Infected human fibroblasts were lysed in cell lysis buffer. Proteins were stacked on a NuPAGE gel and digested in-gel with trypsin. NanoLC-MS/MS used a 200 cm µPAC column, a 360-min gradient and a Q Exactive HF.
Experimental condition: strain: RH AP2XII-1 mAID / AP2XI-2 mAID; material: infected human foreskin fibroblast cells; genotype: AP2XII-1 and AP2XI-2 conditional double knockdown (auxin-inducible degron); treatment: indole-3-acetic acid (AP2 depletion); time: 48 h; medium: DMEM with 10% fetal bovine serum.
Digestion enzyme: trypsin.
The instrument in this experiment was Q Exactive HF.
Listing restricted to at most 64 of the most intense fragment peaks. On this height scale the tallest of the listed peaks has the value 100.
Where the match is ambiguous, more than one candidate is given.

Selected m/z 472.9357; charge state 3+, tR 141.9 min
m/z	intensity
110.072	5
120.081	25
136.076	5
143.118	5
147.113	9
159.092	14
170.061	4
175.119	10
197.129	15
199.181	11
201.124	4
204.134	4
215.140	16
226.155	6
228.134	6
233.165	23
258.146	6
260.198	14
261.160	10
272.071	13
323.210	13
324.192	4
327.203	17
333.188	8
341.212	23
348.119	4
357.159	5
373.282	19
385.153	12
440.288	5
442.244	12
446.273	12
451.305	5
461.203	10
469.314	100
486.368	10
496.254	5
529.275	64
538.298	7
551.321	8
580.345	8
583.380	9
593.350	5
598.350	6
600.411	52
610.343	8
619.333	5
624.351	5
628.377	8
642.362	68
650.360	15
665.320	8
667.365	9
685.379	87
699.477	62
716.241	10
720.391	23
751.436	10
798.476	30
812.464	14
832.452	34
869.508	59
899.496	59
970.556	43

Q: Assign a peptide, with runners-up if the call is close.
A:
1) FLWTALSEPPKK: 0.99

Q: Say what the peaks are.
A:
m/z 469.314: y_4
m/z 685.379: y_6
m/z 869.508: y_8
m/z 970.556: y_9
m/z 798.476: y_7
m/z 120.081: Imm-F
m/z 233.165: a_2
m/z 159.092: Imm-W
m/z 323.210: internal-PPK
m/z 261.160: b_2
m/z 147.113: y_1
m/z 580.345: y_5-H2O
m/z 598.350: y_5
m/z 451.305: y_4-H2O
m/z 619.333: b_5
m/z 324.192: y_9 3+
Another precursor seems to contribute: EC(cam)ILSGLLSTHGK/3 at m/z 472.25, with y_2 204.134, y_4 442.244, y_5 529.275, y_6 642.362, y_8 812.464, y_9 899.496